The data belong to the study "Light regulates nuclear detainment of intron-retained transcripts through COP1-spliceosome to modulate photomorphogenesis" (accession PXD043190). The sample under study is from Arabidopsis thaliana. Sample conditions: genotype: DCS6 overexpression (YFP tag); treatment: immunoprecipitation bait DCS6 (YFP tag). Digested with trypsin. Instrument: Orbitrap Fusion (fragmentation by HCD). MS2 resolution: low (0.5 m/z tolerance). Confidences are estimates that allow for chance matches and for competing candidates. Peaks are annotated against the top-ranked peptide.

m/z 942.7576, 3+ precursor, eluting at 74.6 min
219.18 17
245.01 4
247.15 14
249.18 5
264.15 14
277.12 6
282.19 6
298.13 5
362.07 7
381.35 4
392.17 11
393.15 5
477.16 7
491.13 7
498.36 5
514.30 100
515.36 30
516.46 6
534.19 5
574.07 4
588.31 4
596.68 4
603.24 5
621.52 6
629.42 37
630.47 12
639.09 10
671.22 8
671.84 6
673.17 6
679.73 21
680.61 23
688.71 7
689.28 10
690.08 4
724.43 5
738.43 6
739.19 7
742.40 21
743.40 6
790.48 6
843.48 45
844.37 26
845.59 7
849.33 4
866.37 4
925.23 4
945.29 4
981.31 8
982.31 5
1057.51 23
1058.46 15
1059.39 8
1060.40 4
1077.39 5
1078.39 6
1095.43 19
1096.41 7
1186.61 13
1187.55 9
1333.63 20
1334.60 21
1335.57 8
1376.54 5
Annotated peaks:
- a2, 219.18
- b2, 247.15
- b3, 362.07
- b4, 477.16
- y4, 514.30
- y4 iso1, 515.36
- b5, 534.19
- b6-18, 603.24
- y5, 629.42
- y5 iso1, 630.47
- y6-18, 724.43
- b15-18(2+), 738.43
- y6, 742.40
- y6 iso1, 743.40
- y7, 843.48
- y7 iso1, 844.37
- b9, 866.37
- b10, 981.31
- b10 iso1, 982.31
- y9, 1057.51
- y9 iso1, 1058.46
- b11-18, 1077.39
- b11-17, 1078.39
- b11, 1095.43
- b11 iso1, 1096.41
- y10, 1186.61
- y10 iso1, 1187.55
- y11, 1333.63
- y11 iso1, 1334.60
- b14-18, 1376.54
Best match: M[Oxidation]VDDGSSSADNPTTVFEDVTLDPIER
Conf.: firm
Alternative assignments: nothing close
Modifications: oxidation on M1 | Chemical formula: C117H184N30O49S | Share of listed intensity explained: 67% | Cleavages seen: 14 of 25